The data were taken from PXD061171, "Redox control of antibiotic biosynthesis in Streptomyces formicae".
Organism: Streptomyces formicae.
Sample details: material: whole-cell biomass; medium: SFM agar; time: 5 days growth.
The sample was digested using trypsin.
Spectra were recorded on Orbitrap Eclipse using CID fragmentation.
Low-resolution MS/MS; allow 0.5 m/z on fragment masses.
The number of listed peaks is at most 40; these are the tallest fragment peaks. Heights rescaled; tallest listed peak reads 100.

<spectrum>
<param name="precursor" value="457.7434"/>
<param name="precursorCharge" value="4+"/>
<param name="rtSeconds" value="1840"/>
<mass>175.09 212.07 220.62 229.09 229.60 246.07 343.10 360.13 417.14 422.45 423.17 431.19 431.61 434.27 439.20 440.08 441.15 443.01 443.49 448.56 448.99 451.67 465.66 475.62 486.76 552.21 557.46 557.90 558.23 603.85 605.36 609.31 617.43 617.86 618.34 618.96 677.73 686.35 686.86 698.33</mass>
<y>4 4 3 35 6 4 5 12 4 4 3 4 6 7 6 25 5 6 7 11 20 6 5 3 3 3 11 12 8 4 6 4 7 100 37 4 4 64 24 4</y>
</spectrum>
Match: (+304.21)-EANGYRPAAHPNAR
Confidence in the match: almost certain, 99%
Elemental formula: C72[13C]7H123N25[15N]2O23; Error: -0.9 ppm; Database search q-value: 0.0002; Protein match: Phosphoenolpyruvate carboxykinase [GTP] (pckG, A0A291QF74); Position in protein: 389-402; Taxon: Streptomyces formicae; Observed mass: 1826.944 Da; Order not shown by the fragments: A2-N3, G4-A9
Peak annotations: 617.86 = b9^2, 686.35 = b10^2, 229.09 = y4^2 or y2-NH3, 440.08 = y4-NH3, 360.13 = y3, 434.27 = b1, 605.36 = y11^2, 439.20 = y4-H2O, 441.15 = y4-NH3 M+1, 246.07 = y2, 175.09 = y1